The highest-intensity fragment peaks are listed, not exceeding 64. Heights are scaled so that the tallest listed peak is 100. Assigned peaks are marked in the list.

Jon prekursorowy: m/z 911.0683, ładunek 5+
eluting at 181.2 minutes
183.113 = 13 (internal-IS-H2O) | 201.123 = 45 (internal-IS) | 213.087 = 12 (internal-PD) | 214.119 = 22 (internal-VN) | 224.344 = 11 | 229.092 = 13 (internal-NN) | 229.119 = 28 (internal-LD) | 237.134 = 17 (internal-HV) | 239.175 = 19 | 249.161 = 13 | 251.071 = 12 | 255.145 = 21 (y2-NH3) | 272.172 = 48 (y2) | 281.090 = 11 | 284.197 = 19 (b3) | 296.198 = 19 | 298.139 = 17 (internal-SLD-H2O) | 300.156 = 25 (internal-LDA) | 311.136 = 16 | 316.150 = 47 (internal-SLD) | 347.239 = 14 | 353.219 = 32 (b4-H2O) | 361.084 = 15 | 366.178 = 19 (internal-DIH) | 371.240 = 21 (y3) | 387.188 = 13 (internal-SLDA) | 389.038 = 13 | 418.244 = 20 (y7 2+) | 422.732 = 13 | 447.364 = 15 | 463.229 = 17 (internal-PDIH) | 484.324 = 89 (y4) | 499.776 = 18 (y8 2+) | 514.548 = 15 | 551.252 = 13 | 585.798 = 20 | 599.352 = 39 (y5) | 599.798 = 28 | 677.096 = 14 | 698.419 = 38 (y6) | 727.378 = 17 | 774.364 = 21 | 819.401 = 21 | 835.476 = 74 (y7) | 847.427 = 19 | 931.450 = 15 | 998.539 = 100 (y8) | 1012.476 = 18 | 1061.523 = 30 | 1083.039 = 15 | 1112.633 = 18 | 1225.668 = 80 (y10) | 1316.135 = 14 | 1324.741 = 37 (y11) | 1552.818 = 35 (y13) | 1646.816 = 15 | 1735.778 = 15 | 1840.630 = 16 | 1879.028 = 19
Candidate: AVISLDAYPDIHVEGVVDHIYYESTLVNNVNIYHVDIVPR, fairly confident, 90%
Monoisotopic mass: 4550.3122 Da | Precursor mass error: -1.6 ppm | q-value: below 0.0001 | Order not fixed by the main ion series: A1-I3, S4-V27, N31-I32, P39-R40

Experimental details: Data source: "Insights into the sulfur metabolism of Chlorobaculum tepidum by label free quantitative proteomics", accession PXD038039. Sample organism: Chlorobaculum tepidum TLS. Proteolysis was carried out with trypsin. The method of fragmentation was HCD.